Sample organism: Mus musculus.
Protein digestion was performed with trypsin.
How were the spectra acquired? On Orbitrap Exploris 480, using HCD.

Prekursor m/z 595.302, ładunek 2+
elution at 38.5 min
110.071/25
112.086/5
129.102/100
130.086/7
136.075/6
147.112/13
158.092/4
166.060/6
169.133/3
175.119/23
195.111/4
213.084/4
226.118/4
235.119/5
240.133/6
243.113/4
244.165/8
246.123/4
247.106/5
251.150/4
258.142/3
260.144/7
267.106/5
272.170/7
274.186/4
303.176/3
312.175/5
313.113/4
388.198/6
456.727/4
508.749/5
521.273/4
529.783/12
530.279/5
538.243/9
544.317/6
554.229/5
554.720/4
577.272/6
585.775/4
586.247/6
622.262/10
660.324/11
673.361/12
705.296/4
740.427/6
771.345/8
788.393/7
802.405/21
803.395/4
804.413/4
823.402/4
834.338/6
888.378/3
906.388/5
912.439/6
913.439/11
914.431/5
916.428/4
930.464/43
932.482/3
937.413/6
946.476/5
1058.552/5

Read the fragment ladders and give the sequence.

Precursor m/z = 595.302, charge = 2+, neutral mass = 1188.589 Da.

y-ion ladder, read starting at the C-terminus, from H2O plus a proton (19.018):
y1 175.119: +156.101 = R
y2 303.176: +128.057 = Q
y4 544.317: +241.141 = a gap (could be L/I + Q, in either order)
y5 673.361: +129.044 = E
y6 802.405: +129.044 = E
y7 930.464: +128.059 = Q
y8 1058.552: +128.088 = K
The whole peptide (MH+) lies 131.04 above the last y ion, matching M

b-ion series, N-terminus onward, starting at 1.007 (a proton):
b2 260.144: +259.137 = a gap (could be K + M, in either order)
b3 388.198: +128.054 = Q

Combined: MKQEE(241.141 Da)QR. These steps give only the mass of each gap.

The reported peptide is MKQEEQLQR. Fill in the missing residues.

QL accounts for the 241.141 gap (calc. 241.143).
Whole peptide: calculated 1188.592 Da, measured 1188.589.

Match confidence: high, 99%
Fragment assignments: {"175.119": "y1", "303.176": "y2", "544.317": "y4", "673.361": "y5", "802.405": "y6", "930.464": "y7", "1058.552": "y8", "529.783": "y8++", "260.144": "b2", "388.198": "b3", "158.092": "y1-NH3", "912.439": "y7-H2O", "913.439": "y7-NH3", "456.727": "y7-H2O++", "521.273": "y8-NH3++", "243.113": "b2-NH3", "112.086": "imm(R-NH3)"}